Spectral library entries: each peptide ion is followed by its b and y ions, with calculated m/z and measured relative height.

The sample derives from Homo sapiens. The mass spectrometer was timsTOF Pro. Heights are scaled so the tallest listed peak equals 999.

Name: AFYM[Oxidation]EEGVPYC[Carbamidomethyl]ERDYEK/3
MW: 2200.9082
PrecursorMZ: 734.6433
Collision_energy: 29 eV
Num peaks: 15
382.176 494 b3
439.219 632 y3
529.212 404 b4
630.272 999 y9^2+
658.254 457 b5
708.317 308 y11^2+
710.347 165 y5
772.838 558 y12^2+
787.297 909 b6
837.359 558 y13^2+
910.877 462 y14^2+
943.387 292 b8
992.409 441 y15^2+
999.420 48 y7
1259.536 452 y9

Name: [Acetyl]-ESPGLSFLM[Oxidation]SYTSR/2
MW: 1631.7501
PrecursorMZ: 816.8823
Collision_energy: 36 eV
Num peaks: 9
613.283 999 b6
613.294 432 y5
760.329 828 y6
760.351 652 b7
873.413 269 y7
873.435 677 b8
1020.471 90 b9
1020.482 37 y8
1277.620 538 y11

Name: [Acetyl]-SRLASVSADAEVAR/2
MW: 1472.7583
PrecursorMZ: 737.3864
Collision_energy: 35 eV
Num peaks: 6
246.156 999 y2
731.368 380 y7
917.469 448 y9
1000.506 97 b10
1228.617 292 b12
1299.654 268 b13

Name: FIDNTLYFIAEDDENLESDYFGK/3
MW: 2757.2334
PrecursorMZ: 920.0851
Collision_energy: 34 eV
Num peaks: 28
204.134 291 y2
261.160 341 b2
351.203 382 y3
376.187 394 b3
490.230 232 b4
514.266 405 y4
536.751 594 y9^2+
591.277 215 b5
601.272 229 y10^2+
629.293 291 y5
658.786 256 y11^2+
704.361 241 b6
716.299 999 y12^2+
716.325 400 y6
780.820 517 y13^2+
816.339 394 y14^2+
845.368 353 y7
867.425 317 b7
872.881 144 y15^2+
946.415 194 y16^2+
958.452 203 y8
1014.493 220 b8
1027.947 153 y17^2+
1072.495 173 y9
1127.577 223 b9
1198.614 118 b10
1316.564 423 y11
1327.657 106 b11

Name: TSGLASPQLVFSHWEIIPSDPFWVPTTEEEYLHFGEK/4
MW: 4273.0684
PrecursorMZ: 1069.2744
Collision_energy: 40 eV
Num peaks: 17
246.108 999 b3
333.177 113 y3
359.193 572 b4
430.230 559 b5
517.262 502 b6
617.304 201 y5
663.346 270 b13^2+
730.388 327 y6
742.373 232 b8
790.367 559 y13^2+
839.902 484 y14^2+
855.457 396 b9
1022.494 704 y8
1055.002 333 y17^2+
1083.547 383 b20^2+
1204.558 628 y20^2+
1579.728 327 y13

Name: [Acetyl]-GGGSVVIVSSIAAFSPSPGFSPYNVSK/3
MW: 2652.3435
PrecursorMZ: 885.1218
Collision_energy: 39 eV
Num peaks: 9
447.256 318 y4
591.793 332 y11^2+
612.335 190 b7
884.949 295 y17^2+
885.468 999 b10
998.494 210 y9
1069.589 200 b12
1182.579 173 y11
1471.779 30 b16

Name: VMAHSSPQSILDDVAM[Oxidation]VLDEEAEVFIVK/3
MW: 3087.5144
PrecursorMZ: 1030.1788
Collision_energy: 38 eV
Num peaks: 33
359.265 264 y3
439.212 382 b4
506.334 323 y4
576.298 612 b11^2+
605.402 495 y5
613.276 382 b6
633.811 691 b12^2+
691.324 676 b13^2+
695.877 450 y12^2+
734.445 299 y6
740.859 416 b14^2+
776.377 999 b15^2+
804.913 289 y14^2+
805.482 338 y7
838.388 416 b8
849.895 309 b16^2+
899.429 563 b17^2+
925.420 504 b9
934.524 397 y8
955.971 744 b18^2+
969.474 225 y17^2+
1013.485 632 b19^2+
1038.504 407 b10
1063.567 279 y9
1078.006 166 b20^2+
1151.588 465 b11
1178.046 411 b22^2+
1178.594 152 y10
1242.567 519 b23^2+
1291.678 132 y11
1292.101 255 b24^2+
1381.642 113 b13
1422.177 372 b26^2+